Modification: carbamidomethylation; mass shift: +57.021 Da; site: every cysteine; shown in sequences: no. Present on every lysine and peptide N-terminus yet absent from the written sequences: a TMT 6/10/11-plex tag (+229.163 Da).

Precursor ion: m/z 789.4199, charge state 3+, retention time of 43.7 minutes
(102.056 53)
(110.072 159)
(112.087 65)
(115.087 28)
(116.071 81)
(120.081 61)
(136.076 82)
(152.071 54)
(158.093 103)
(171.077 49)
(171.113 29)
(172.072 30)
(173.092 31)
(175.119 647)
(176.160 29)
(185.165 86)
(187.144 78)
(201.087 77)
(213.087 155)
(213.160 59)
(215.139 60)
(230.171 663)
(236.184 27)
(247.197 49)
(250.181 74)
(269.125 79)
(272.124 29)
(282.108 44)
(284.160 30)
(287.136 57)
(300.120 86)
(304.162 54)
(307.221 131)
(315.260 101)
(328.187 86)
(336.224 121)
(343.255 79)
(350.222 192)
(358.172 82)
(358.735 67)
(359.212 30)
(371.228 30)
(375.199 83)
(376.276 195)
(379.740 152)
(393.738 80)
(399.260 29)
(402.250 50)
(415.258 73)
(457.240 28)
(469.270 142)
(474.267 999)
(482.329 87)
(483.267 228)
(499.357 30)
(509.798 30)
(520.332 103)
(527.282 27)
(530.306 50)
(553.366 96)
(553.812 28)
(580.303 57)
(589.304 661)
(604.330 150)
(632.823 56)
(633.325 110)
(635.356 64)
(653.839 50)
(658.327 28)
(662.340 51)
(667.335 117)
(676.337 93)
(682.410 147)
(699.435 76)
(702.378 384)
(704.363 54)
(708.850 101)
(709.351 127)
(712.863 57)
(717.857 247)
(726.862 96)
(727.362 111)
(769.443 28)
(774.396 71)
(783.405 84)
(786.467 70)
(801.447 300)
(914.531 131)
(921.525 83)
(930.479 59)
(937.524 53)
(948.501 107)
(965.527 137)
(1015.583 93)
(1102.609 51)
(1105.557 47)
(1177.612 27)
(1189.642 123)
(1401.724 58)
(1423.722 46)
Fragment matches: none
Possible sequences: not identified
Precursor neutral mass: 2365.238 Da

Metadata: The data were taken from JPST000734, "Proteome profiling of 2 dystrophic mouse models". Source organism: Mus musculus. Conditions of this sample: strain: C57BL/6 background; material: tibialis anterior muscle; health: mixed: healthy and Duchenne muscular dystrophy models; time: 80 weeks of age; multiplexed genotypes: wild type, mdx, mdx52 (3 mice each); fraction: IEF fraction 35. Protein cleavage by trypsin. The peptide ions were fragmented by HCD; the mass spectrometer was Q Exactive.